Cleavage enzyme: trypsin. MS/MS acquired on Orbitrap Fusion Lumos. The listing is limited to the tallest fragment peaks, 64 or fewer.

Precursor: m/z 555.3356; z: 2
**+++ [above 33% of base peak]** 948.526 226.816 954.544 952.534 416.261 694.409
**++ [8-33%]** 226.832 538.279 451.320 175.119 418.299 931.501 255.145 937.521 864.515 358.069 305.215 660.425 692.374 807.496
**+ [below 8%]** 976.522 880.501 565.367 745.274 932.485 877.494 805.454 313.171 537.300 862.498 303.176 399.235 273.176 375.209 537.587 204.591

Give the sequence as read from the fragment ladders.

Precursor m/z 555.3356, charge 2+, neutral mass 1108.657 Da.

Start at 19.018 (water plus a proton) and follow the y series from the C-terminus:
y1 175.119: +156.101 = R
y? 303.176: +128.057 = a gap that could be Q, or A + G
y? 416.261: +113.085 = L/I
y? 692.374: +276.113 = a gap that could be E + F
MH+ - last y ion: 417.29 = L/I with the terminal +304.21

Starting from a proton (1.007), the b series reads from the N-terminus:
b1 418.299: +417.292 = L/I with the terminal +304.21
b2 565.367: +147.068 = F
b3 694.409: +129.042 = E
b4 807.496: +113.087 = L/I
b5 864.515: +57.019 = G
From the final b ion to the full peptide (MH+, water subtracted): 227.14 = a gap that could be A + R, or L/I + N, or Q + V

Joining the ladders at b 864.515 and y 175.119: 71.04 = A

The match is [TMTpro]-LFELGAR (calculated mass 1108.657 Da). The masses do not tell L from I, so that choice is not read from the ladders.

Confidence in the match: 98%
Assigned peaks: y1 = 175.119, y3 = 303.176, whole tag = 305.215, y4-NH3 = 399.235, y4 = 416.261, b1 = 418.299, b2 = 565.367, y6 = 692.374, b3 = 694.409, b4 = 807.496, b5 = 864.515